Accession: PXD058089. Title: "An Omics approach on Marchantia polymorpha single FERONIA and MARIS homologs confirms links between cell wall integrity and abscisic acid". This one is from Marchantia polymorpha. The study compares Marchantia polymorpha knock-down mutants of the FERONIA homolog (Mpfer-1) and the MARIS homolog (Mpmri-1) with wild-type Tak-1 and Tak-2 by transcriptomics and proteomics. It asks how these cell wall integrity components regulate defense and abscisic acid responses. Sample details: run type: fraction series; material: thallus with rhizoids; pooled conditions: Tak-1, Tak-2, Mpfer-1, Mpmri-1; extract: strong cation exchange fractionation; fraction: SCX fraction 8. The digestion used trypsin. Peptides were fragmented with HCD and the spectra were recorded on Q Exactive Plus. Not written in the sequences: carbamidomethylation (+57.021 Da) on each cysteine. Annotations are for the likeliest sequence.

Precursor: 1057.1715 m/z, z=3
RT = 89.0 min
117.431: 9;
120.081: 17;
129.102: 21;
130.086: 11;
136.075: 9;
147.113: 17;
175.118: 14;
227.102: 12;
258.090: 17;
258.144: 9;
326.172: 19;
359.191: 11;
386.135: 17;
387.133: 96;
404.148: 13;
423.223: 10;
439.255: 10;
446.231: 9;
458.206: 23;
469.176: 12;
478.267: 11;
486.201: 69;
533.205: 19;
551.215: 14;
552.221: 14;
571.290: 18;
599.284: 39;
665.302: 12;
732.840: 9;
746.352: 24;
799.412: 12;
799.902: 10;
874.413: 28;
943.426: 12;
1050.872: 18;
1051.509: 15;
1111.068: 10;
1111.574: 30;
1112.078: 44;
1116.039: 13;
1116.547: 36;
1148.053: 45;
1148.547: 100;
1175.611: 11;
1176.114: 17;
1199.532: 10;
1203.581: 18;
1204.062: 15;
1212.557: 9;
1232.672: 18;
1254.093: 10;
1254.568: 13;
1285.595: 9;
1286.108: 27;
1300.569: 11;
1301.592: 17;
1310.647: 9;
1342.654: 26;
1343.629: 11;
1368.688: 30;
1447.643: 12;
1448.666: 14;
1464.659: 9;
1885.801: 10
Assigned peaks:
- 147.113: y1
- 478.267: y4
- 943.426: y17++
- 1148.547: y21++
- 1286.108: y23++
- 1342.654: y24++
- 258.090: b2
- 387.133: b3
- 486.201: b4
- 599.284: b5
- 746.352: b6
- 874.413: b7
- 129.102: y1-H2O
- 130.086: y1-NH3
- 1464.659: y13-NH3
- 732.840: y13-NH3++
- 1116.547: y21-CH4SO++
- 1204.062: y22-NH3++
- 1310.647: y24-CH4SO++
- 1148.053: b21-H2O++
- 458.206: a4
- 571.290: a5
- 227.102: int PE
- 258.144: int SGI
- 326.172: int PEV
- 439.255: int PEVL
- 120.081: immonium F
- 136.075: immonium Y
Candidates:
- CPEVLFQPSLIGM[Oxidation]EASGIHETTYN[Deamidated]SIMK: 0.70
- another sequence or form: 0.30
Neutral mass: 3168.493 Da